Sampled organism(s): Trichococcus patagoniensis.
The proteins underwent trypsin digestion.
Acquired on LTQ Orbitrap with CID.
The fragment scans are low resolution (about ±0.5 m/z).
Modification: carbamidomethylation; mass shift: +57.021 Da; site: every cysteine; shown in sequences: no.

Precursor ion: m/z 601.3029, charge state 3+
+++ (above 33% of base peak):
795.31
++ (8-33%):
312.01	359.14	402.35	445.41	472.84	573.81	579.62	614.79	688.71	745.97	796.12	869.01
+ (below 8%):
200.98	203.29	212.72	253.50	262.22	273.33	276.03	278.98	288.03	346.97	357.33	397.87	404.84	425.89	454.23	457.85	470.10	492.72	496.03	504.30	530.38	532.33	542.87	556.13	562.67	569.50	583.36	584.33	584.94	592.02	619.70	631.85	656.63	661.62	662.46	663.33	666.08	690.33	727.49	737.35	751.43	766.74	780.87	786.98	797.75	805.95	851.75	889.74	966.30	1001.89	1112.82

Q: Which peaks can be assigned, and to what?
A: 445.41 -> y3, 614.79 -> y10++, 688.71 -> y11++, 745.97 -> y12++, 795.31 -> y13++

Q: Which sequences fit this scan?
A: VLVDFFETGAYDRNR
Match probability: 99%
Alternative assignments: none in contention

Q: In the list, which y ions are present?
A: y3, y10, y11, y12 and y13.